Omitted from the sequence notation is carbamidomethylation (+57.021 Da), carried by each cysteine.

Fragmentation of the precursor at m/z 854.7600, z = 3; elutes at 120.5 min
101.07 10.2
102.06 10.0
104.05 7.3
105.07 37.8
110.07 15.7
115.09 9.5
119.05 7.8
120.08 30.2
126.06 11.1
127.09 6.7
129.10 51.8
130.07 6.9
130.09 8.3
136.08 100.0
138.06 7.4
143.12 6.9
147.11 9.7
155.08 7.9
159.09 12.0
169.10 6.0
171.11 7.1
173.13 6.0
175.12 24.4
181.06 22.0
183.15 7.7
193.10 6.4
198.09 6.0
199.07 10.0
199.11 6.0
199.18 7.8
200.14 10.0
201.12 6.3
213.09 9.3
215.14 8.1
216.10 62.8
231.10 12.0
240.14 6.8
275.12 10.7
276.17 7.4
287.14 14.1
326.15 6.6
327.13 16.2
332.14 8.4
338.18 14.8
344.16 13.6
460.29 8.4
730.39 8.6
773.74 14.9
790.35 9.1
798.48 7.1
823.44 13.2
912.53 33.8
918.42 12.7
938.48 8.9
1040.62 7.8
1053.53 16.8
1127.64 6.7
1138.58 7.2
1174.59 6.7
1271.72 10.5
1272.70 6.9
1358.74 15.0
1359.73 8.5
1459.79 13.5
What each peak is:
101.07: imm. Q
102.06: imm. E
159.09: imm. W
175.12: y1
198.09: b2-18
199.07: b2-17
216.10: b2
276.17: y2
287.14: b3
326.15: b4-18
327.13: b4-17
344.16: b4
460.29: y4
730.39: y15^2
798.48: y7
823.44: y16^2
912.53: y9
938.48: y18^2
1040.62: y10
1053.53: y20^2
1127.64: y11
1138.58: y22^2
1271.72: y13
1358.74: y14
1459.79: y15
Proposed peptide: SQAGITETEWTSGSSKGGPLQALTR
Assignment confidence: 90%
Formula: C108H176N32O40
Calculated mass: 2561.2722 Da
Matched intensity: 39%
Residues whose order the peaks leave open: S1-Q2, T6-E7, T8-E9, G13-S14, P19-Q21, A22-L23

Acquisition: The sample under study is from Homo sapiens. Experimental condition: material: peripheral blood mononuclear cells; treatment: inflammatory stimulation; extract: nuclear proteins; method: Q Exactive LC-MS/MS. Fragmentation by HCD.